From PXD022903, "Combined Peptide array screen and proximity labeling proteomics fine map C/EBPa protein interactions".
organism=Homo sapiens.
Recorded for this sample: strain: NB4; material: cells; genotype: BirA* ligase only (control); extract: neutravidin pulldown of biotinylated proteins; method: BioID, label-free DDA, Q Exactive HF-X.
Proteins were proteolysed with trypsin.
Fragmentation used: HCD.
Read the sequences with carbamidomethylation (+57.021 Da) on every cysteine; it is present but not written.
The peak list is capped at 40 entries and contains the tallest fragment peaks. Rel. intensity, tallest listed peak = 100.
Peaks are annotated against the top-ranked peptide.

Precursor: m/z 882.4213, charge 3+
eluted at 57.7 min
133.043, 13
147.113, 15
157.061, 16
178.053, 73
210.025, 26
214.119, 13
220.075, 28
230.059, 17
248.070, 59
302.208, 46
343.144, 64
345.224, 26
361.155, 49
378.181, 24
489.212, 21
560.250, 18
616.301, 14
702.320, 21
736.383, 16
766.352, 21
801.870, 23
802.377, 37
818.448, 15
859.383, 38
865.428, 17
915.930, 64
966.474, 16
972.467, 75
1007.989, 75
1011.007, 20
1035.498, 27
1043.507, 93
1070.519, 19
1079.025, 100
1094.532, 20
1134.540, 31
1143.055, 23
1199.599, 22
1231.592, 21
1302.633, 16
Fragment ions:
y1 147.11
y7 736.38
y8 865.43
y9 966.47
y10 1094.53
y11 1231.59
y11^2 616.30
y12 1302.63
y14^2 766.35
y15^2 801.87
y16^2 859.38
y17^2 915.93
y18^2 972.47
y19^2 1007.99
y21^2 1079.03
y22^2 1143.06
y23^2 1199.60
b2 248.07
b3 361.16
b4 489.21
b5 560.25
b7 702.32
y21-17^2 1070.52
y22-17^2 1134.54
b2-18 230.06
b3-18 343.14
a1 133.04
a2 220.08
AAA internal 214.12
y15^2+i 802.38
Candidates, best first:
* CSLQAAAILDANDAHQTETSSSQVK - 99%
Mass error: +0.8 ppm | Share of listed intensity explained: 73% | Cleavages seen: 17 of 24 | Source protein: Signal recognition particle subunit SRP68 (SRP68, Q9UHB9) | Species: Homo sapiens | Observed mass: 2644.242 Da | Stretches of unproven order: C1-S2, N12-D13, T19-V24